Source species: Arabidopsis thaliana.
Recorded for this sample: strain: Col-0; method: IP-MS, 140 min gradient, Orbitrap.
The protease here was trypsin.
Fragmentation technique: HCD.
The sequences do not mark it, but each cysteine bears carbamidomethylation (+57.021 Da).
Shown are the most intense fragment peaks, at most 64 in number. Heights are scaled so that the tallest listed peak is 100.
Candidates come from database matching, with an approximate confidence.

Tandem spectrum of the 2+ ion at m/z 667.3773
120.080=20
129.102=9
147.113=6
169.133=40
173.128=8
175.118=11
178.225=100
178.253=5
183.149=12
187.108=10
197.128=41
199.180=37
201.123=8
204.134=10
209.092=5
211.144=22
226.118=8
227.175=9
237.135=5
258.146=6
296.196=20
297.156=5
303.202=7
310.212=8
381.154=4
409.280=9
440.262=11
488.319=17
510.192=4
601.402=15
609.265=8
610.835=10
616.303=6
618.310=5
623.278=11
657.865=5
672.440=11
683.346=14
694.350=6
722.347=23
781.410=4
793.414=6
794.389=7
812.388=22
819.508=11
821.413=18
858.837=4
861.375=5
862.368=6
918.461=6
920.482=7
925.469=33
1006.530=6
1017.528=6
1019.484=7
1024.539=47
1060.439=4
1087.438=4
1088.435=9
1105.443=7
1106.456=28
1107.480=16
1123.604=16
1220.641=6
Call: IPVVLENEHVGK
Estimated probability: 0.99
Chemical formula: C60H100N16O18
Calculated monoisotopic mass: 1332.7402 Da
Precursor mass error: -0.1 ppm
Backbone bonds with an ion: 10 of 11
Residues whose order the peaks leave open: N7-E8
Peak annotations: 129.102 y1-H2O; 147.113 y1; 183.149 a2; 187.108 y2-NH3; 204.134 y2; 211.144 b2; 296.196 int(PVV); 303.202 y3; 310.212 b3; 381.154 int(NEH); 409.280 b4; 440.262 y4; 510.192 int(ENEH); 610.835 y11++; 683.346 y6; 812.388 y7; 925.469 y8; 1006.530 y9-H2O; 1024.539 y9; 1123.604 y10